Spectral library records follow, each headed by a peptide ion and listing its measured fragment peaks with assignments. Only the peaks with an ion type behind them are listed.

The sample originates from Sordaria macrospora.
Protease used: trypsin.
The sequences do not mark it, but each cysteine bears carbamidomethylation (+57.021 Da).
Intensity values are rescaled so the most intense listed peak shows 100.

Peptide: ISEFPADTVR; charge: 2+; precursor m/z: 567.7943
84.045 3 immonium E-H2O
86.097 58 immonium L/I
102.055 10 immonium E
120.081 18 immonium F
173.128 15 a2
175.119 7 y1
183.113 16 b2-H2O
199.071 4 int. SE-H2O
201.123 14 b2
217.082 8 int. SE
249.123 6 int. EF-CO
277.118 3 int. EF
312.155 26 b3-H2O
329.679 14 y6^2
330.166 9 b3
364.149 7 int. SEF
375.235 13 y3
490.261 4 y4
561.299 8 y5
658.352 100 y6
805.420 29 y7
916.449 4 y8-H2O
934.458 20 y8
1021.488 19 y9
How sure: firm